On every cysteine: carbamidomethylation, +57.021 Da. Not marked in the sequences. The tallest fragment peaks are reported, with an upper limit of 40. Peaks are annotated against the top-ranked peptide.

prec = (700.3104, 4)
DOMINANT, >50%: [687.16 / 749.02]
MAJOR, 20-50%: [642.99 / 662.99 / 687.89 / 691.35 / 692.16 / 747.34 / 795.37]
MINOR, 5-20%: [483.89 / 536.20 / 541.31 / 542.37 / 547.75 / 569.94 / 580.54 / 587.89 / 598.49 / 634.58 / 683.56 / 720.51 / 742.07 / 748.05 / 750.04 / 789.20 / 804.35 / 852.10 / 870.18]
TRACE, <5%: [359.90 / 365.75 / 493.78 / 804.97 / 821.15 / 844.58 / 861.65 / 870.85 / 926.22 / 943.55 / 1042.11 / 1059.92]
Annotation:
483.89	y8++
541.31	b5-H2O+
547.75	y9++
580.54	y15+++
587.89	b10++
598.49	y10++
642.99	b11-H2O++
662.99	y11++
720.51	y12++
749.02	y13++
795.37	y20+++
870.18	y15++
Sequence: EDGNE(+14.02)EDKENQGDETQGQQPPQRR
Conf.: 25%
Other candidates: E(+14.02)DGNEEDKENQGDETQGQQPPQRR (25%); EDGNEEDKE(+14.02)NQGDETQGQQPPQRR (20%); ED(+14.02)GNEEDKENQGDETQGQQPPQRR (5%); something else (25%)
Same sequence; the site is what is uncertain.
Observed mass: 2797.212 Da

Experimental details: Species: Homo sapiens. The study asks how the paralogous pseudokinases NRBP1 and NRBP2 regulate LINE1 retrotransposition. Endogenous NRBP1/2 was immunoprecipitated from MCF-7 cells with an antibody recognising both proteins and compared with a normal rabbit IgG control, in three replicates, to define the interactome. Sample conditions: strain: MCF-7; material: cells; extract: immunoprecipitate, in-gel trypsin digest. The proteins were cleaved with trypsin. The fragment scans are low resolution (about ±0.5 m/z).